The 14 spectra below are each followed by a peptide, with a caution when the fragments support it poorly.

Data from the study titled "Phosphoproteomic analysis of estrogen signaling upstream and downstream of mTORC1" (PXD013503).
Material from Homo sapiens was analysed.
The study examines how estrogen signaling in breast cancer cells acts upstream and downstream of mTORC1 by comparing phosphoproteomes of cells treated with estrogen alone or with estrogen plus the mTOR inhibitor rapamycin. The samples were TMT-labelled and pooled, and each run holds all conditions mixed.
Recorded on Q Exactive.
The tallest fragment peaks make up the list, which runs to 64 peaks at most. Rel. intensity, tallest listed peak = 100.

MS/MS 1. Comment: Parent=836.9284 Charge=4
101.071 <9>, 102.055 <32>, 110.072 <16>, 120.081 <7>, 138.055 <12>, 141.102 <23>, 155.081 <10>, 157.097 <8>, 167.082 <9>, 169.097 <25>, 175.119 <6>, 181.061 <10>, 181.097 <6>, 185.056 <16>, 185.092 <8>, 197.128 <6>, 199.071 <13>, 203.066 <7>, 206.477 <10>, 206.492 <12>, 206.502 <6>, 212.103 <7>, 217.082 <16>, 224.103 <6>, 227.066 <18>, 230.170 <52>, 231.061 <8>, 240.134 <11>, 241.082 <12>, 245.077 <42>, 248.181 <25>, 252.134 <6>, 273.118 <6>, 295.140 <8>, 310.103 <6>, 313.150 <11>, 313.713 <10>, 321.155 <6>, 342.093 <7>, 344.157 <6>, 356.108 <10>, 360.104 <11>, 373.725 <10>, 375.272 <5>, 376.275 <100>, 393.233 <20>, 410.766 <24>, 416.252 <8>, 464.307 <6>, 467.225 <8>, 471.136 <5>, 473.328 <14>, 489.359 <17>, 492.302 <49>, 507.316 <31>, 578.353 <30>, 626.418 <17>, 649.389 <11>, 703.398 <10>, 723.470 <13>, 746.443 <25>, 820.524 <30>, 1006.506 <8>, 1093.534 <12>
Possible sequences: no reliable match

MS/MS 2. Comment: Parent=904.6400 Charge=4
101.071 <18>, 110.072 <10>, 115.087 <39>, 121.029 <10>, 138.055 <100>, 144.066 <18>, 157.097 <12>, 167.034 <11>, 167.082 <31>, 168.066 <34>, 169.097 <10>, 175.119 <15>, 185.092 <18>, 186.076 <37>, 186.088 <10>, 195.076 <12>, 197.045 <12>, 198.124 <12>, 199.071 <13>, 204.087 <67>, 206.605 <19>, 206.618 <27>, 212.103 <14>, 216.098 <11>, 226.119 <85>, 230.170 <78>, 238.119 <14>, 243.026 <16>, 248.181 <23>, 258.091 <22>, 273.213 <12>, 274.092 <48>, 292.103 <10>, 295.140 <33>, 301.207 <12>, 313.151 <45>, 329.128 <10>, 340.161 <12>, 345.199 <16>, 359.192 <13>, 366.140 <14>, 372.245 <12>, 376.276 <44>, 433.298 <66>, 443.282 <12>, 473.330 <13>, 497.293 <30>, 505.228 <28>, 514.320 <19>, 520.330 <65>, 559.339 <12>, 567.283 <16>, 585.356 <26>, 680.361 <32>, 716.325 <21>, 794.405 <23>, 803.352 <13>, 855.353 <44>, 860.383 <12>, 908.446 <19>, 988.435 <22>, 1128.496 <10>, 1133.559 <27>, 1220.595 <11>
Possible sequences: no reliable match

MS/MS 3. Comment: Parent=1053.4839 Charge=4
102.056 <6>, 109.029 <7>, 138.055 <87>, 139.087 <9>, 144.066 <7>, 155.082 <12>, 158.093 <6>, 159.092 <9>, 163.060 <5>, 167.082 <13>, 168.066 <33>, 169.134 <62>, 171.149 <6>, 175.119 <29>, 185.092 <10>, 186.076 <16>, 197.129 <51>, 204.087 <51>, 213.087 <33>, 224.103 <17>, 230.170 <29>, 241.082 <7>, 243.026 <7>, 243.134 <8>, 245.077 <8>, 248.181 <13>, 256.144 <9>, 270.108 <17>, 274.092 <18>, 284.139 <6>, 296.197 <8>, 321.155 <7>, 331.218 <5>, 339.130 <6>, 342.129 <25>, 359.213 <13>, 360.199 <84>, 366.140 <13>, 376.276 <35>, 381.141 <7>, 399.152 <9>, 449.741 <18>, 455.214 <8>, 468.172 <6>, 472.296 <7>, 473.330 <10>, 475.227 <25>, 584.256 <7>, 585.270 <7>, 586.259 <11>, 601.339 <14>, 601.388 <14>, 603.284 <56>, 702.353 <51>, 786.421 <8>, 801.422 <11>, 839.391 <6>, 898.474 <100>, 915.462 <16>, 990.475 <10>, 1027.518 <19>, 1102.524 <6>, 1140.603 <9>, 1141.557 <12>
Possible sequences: unassigned

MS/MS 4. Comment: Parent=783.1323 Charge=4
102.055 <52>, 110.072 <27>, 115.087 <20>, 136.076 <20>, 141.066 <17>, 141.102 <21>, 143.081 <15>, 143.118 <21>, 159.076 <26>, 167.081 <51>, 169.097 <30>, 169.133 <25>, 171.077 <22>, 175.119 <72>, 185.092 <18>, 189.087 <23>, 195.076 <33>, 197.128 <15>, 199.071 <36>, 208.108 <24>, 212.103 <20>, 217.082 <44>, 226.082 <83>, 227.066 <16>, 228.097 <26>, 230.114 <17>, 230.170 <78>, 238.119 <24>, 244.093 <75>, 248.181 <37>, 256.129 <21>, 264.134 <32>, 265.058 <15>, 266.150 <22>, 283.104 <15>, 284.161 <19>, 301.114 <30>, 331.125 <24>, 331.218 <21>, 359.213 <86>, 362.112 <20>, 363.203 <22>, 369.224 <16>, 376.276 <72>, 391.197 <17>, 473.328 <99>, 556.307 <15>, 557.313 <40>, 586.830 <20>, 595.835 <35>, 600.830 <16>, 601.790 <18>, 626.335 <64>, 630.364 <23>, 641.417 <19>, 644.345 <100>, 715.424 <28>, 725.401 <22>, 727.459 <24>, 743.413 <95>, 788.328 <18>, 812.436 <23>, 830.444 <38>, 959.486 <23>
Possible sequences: no peptide assigned

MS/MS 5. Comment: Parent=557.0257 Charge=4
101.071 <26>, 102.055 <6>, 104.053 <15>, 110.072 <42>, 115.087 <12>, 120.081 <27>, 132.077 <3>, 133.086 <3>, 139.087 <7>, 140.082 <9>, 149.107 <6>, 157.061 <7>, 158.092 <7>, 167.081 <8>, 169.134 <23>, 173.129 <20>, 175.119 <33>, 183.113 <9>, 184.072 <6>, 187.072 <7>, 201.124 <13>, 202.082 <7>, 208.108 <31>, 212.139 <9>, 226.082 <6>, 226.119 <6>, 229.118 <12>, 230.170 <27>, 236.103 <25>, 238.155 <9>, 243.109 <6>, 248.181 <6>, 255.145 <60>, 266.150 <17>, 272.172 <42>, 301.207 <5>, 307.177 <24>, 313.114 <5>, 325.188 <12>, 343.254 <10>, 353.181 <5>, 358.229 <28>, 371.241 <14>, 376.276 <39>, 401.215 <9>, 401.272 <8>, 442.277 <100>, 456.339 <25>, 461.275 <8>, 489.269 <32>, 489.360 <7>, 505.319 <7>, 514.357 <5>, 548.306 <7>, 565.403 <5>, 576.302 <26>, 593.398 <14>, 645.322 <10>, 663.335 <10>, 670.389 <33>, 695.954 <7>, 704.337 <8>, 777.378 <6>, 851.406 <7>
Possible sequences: {"[+229.1629]-AGMSSNQSISS[+79.9663]PVLDAVPR": "50%", "[+229.1629]-AGMSSNQS[+79.9663]ISSPVLDAVPR": "25%", "[+229.1629]-AGMSSNQSIS[+79.9663]SPVLDAVPR": "20%"}
Too few site-determining ions to place the modification firmly.
From protein: Serine/arginine repetitive matrix protein 2 (SRRM2, Q9UQ35); Position in protein: 1394-1412; Protein's organism: Homo sapiens
What each peak is under the best match: 101.071 Q immonium | 104.053 M immonium | 158.092 y1-NH3 | 173.129 internal SI-CO | 175.119 y1 | 183.113 internal SI-H2O | 184.072 internal SN-H2O | 187.072 internal DA | 201.124 internal SI | 202.082 internal SN | 229.118 internal LD | 230.170 tag ion | 243.109 internal NQ | 255.145 y2-NH3 | 272.172 y2 | 301.207 b1 | 358.229 b2 | 371.241 y3 | 442.277 y4 | 461.275 a3 | 489.269 b3 | 548.306 a4 | 576.302 b4 | 645.322 b5-H2O | 663.335 b5 | 670.389 y6 | 777.378 b6

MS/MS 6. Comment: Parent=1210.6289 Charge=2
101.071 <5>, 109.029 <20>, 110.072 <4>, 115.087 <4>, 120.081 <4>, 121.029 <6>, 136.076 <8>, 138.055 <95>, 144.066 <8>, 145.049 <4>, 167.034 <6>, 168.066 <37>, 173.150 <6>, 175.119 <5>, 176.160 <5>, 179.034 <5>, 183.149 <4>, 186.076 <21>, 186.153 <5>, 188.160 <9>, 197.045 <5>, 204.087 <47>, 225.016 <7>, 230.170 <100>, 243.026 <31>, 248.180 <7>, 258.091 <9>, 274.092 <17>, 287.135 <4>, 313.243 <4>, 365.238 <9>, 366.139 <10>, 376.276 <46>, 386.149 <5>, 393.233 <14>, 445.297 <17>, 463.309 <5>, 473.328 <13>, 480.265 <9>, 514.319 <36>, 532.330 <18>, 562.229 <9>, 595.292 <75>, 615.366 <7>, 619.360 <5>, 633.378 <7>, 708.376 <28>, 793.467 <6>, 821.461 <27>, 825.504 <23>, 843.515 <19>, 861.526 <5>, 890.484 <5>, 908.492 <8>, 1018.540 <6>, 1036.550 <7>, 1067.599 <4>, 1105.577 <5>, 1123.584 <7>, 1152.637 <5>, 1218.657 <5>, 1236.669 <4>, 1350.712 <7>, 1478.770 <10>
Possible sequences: none found

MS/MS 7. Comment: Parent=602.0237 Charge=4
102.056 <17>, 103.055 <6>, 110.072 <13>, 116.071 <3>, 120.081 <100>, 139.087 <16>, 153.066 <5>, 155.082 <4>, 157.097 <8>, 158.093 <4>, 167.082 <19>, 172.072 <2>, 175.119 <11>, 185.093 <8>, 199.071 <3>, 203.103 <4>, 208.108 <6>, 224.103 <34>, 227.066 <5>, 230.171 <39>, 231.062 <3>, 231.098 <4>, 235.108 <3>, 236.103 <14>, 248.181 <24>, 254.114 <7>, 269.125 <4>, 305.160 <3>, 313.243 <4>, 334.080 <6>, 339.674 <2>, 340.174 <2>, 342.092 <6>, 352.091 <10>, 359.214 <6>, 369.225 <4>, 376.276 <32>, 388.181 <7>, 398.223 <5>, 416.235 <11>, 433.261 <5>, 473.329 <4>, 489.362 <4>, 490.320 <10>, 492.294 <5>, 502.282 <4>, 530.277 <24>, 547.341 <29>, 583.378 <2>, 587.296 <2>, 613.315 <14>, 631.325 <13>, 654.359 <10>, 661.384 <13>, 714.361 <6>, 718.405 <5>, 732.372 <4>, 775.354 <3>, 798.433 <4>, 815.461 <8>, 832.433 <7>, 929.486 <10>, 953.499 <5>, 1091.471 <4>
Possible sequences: not identified

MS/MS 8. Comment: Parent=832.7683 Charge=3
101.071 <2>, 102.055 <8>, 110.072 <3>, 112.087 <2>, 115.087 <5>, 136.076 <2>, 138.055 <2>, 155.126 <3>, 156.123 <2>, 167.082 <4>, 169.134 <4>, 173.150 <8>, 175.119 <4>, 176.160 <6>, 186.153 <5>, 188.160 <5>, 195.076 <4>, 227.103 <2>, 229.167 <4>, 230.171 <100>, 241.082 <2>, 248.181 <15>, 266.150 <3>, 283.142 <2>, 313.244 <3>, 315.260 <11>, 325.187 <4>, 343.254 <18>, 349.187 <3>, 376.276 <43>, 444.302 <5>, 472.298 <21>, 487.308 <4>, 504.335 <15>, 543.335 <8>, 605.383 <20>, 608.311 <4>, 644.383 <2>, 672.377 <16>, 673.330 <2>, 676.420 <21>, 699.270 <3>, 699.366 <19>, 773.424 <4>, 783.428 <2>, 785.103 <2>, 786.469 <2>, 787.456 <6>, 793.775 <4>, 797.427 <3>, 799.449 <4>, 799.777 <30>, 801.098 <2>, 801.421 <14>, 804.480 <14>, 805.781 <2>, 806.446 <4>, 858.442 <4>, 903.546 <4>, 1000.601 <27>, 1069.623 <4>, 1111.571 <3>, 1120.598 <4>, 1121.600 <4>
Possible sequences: no reliable match

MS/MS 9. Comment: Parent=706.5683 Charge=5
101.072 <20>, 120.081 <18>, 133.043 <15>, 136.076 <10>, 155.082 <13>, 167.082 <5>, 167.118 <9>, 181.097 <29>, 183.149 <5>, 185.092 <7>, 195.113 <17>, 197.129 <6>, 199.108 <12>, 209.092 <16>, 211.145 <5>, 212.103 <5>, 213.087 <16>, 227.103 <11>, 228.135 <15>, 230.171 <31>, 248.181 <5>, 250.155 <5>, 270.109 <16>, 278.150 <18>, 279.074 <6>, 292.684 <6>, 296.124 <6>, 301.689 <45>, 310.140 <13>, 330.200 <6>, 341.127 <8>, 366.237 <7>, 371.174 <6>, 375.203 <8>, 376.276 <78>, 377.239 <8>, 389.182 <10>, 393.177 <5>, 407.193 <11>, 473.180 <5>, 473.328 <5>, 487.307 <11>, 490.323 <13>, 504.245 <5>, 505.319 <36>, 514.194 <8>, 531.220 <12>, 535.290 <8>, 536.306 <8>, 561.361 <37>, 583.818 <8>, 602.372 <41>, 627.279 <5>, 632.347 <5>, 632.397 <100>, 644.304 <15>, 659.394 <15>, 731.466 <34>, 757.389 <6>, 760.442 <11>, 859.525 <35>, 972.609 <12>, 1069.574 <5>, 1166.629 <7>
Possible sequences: {"[+229.1629]-FLAAVQLPDGFNLLC[+57.0215]PT[+79.9663]PPPPPDTGPEK[+229.1629] picked at isotope +2": "95%"}
Modified residues: a TMT 6/10/11-plex tag on the N-terminus, carbamidomethylation on C15, phosphorylation on T17 and a TMT 6/10/11-plex tag on K28; From protein: Rho guanine nucleotide exchange factor 17 (ARHGEF17, Q96PE2); Position in protein: 1975-2002; Protein's organism: Homo sapiens
What each peak is: 101.072 Q immonium | 120.081 F immonium | 133.043 C(cam) immonium | 155.082 internal GP | 167.118 internal PP-CO | 183.149 internal LP-CO | 185.092 internal PD-CO | 195.113 internal PP | 199.108 internal PE-CO | 209.092 internal PE-H2O | 211.145 internal LP | 213.087 internal PD | 227.103 internal PE | 228.135 internal VQ | 230.171 tag ion | 270.109 internal PDG | 279.074 internal PT[+79.9663] | 292.684 y3-H2O 2+ | 301.689 y3 2+ | 310.140 internal PPD | 330.200 y4 2+ | 371.174 internal LC[+57.0215]P | 375.203 internal FNL | 376.276 y1 | 377.239 b1 | 407.193 internal PPPD | 473.180 internal PT[+79.9663]PP | 487.307 y2-H2O | 490.323 b2 | 504.245 internal PPPPD | 505.319 y2 | 531.220 internal PDGFN | 535.290 y8 2+ | 561.361 b3 | 583.818 y9 2+ | 602.372 y3 | 632.347 y10 2+ | 632.397 b4 | 644.304 internal PDGFNL | 659.394 y4 | 731.466 b5 | 760.442 y5 | 859.525 b6 | 972.609 b7 | 1069.574 y8 | 1166.629 y9

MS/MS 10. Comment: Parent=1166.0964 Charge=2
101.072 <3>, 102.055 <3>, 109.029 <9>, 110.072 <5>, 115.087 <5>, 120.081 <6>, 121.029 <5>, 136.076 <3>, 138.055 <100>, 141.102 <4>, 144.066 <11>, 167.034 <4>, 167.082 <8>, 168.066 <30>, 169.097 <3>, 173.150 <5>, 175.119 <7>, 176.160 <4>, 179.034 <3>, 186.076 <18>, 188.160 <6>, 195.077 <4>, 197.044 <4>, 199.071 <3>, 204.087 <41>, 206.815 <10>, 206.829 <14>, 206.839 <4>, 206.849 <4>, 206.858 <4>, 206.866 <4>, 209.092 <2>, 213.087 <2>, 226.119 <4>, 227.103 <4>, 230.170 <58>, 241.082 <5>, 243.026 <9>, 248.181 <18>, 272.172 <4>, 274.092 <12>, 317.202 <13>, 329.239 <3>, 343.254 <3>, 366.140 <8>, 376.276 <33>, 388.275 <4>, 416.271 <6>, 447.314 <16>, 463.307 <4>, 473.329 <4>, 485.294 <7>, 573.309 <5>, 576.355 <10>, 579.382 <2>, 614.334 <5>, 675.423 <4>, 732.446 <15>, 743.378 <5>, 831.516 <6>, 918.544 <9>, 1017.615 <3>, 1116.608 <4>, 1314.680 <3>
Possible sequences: no peptide assigned

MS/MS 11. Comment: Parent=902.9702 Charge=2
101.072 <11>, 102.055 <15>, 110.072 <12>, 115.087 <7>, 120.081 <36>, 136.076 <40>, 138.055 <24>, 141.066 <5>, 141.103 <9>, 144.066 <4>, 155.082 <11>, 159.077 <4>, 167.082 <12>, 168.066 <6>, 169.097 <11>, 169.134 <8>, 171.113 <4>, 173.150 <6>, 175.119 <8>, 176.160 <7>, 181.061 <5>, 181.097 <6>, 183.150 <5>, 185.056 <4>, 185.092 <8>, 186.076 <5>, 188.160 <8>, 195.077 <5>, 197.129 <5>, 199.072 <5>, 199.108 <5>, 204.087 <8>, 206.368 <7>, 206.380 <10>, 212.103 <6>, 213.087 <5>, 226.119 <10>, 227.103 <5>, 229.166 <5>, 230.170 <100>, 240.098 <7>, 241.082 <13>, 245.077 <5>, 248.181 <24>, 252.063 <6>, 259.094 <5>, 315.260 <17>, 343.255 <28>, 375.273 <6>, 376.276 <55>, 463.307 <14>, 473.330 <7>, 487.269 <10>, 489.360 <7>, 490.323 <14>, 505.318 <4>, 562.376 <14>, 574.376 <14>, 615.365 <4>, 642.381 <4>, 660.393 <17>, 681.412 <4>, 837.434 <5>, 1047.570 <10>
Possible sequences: {"[+229.1629]-LFTS[+79.9663]PLC[+57.0215]DVSK[+229.1629]": "85%", "[+229.1629]-LFT[+79.9663]SPLC[+57.0215]DVSK[+229.1629]": "10%"}
Too few site-determining ions to place the modification firmly.
Modified residues: a TMT 6/10/11-plex tag on the N-terminus, phosphorylation on S4, carbamidomethylation on C7 and a TMT 6/10/11-plex tag on K11; Mass error: +0.6 ppm; From protein: Treslin (TICRR, Q7Z2Z1); Position in protein: 1311-1321; Protein's organism: Homo sapiens
What each peak is under the best match: 120.081 F immonium | 230.170 tag ion | 315.260 a1 | 343.255 b1 | 376.276 y1 | 463.307 y2 | 490.323 b2 | 562.376 y3 | 660.393 b4-H3PO4 | 837.434 y5 | 1047.570 y7

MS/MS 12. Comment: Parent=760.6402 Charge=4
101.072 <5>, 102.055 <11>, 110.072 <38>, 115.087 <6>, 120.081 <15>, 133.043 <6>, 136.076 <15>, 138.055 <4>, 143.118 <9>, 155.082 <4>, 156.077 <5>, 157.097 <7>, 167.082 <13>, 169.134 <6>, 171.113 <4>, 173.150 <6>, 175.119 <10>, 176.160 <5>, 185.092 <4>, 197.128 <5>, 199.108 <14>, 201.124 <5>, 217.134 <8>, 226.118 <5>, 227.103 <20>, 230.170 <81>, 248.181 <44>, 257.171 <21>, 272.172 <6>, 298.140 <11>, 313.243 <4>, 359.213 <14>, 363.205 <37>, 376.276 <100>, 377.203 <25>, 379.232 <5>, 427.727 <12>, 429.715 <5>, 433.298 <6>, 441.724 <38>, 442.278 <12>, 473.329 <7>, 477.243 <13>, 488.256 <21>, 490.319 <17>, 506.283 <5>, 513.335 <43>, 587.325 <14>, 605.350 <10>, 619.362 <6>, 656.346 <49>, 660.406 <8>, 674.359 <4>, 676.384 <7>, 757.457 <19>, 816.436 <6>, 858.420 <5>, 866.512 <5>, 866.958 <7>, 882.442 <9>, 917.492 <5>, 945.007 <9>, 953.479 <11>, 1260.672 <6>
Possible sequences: {"[+229.1629]-EEVS[+79.9663]PEAVGVTSQRPVFC[+57.0215]PFHK[+229.1629] picked at isotope +1": "90%"}
Modified residues: a TMT 6/10/11-plex tag on the N-terminus, phosphorylation on S4, carbamidomethylation on C18 and a TMT 6/10/11-plex tag on K22; From protein: Transcription intermediary factor 1-alpha (TRIM24, O15164); Position in protein: 206-227; Protein's organism: Homo sapiens
What each peak is: 101.072 Q immonium | 102.055 E immonium | 110.072 H immonium | 120.081 F immonium | 133.043 C(cam) immonium | 143.118 internal AV-CO | 157.097 internal VG | 169.134 internal PV-CO | 171.113 internal AV | 197.128 internal PV | 199.108 internal PE-CO | 201.124 internal VT | 227.103 internal PE | 230.170 tag ion | 257.171 y2 2+ | 298.140 internal PEA | 359.213 b1 | 376.276 y1 | 379.232 y4 2+ | 488.256 b2 | 513.335 y2 | 587.325 b3 | 656.346 b4-H3PO4 | 660.406 y3 | 757.457 y4 | 816.436 y11 2+ | 866.958 y12 2+ | 882.442 b6-H3PO4 | 917.492 y5 | 945.007 y14 2+ | 953.479 b7-H3PO4 | 1260.672 y8

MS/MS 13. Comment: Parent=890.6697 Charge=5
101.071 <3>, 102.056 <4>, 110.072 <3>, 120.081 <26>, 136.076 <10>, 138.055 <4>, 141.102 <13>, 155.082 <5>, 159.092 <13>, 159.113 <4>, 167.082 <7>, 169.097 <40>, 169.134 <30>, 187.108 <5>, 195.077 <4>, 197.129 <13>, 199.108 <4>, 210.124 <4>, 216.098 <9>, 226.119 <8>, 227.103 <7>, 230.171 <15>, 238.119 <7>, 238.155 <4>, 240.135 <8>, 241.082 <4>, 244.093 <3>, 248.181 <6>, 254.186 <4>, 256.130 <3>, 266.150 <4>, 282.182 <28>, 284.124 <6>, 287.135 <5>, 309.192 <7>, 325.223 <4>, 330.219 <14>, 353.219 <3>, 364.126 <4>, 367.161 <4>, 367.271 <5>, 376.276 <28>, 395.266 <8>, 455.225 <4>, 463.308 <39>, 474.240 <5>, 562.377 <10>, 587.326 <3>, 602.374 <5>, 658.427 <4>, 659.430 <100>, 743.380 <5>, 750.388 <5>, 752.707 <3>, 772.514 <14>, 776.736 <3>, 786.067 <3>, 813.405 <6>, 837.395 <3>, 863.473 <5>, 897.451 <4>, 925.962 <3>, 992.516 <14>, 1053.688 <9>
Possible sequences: not identified

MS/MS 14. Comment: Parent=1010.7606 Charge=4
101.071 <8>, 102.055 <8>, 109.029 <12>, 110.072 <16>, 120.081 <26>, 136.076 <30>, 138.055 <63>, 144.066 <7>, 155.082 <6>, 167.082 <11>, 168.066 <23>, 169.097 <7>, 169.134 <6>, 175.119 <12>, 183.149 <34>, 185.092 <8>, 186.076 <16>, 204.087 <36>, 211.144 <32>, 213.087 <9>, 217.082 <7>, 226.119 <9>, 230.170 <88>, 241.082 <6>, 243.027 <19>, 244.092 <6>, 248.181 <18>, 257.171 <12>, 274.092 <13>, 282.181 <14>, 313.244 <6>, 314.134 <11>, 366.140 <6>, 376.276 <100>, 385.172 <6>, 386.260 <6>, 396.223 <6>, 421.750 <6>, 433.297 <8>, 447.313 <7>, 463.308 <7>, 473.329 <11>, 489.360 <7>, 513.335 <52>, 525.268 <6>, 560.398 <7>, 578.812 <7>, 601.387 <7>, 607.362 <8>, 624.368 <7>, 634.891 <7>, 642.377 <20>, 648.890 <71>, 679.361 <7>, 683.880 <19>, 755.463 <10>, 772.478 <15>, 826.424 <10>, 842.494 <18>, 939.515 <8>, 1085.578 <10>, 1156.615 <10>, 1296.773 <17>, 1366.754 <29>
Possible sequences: unassigned